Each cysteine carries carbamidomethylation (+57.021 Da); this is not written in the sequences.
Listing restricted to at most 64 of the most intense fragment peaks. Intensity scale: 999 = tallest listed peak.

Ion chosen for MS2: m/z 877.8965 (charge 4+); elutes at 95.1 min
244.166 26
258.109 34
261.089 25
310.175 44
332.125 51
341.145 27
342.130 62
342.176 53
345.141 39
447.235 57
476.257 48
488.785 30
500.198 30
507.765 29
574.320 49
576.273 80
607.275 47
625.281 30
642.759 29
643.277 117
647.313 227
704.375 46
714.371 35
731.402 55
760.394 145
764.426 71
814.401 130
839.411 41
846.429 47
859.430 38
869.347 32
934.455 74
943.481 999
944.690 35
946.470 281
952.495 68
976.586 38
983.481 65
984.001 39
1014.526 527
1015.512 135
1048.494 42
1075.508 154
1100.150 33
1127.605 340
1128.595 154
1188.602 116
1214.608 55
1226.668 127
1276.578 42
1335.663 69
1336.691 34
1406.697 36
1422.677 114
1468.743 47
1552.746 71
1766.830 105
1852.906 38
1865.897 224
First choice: DSFM(+15.99)DKETGQEMEVVSQESFLEWIAEHYK
Match probability: 0.70
Alternatives: DSFMDKETGQEM(+15.99)EVVSQESFLEWIAEHYK, probability 0.30
Species: Sordaria macrospora
Fragment ions, assuming the first: y2 = 310.18, b3-H2O = 332.13, SQE internal = 345.14, y3 = 447.24, y4 = 576.27, b11(2+) = 642.76, y5 = 647.31, y6 = 760.39, y7 = 946.47, y8 = 1075.51, y9 = 1188.60, y10 = 1335.66, y11 = 1422.68, y14 = 1766.83, y15 = 1865.90
Probably mixed in: TSPEDLPVILVGGGAVIAPDQLQGASK [z=3] - y7 = 731.40, b8 = 839.41, y8 = 846.43, y9 = 943.48, b9 = 952.50, y11 = 1127.61, y12 = 1226.67

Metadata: Source organism: Sordaria macrospora. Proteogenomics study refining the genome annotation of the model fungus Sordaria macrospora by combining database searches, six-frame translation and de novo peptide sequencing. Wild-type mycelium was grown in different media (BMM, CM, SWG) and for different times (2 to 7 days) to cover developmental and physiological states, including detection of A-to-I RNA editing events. Sample conditions: strain: R19027 (wild type); genotype: wild type; genome: PRJNA391581; material: mycelium; time: 7 days; medium: BMM liquid medium; method: trypsin digestion, pH 8. Digestion enzyme: trypsin.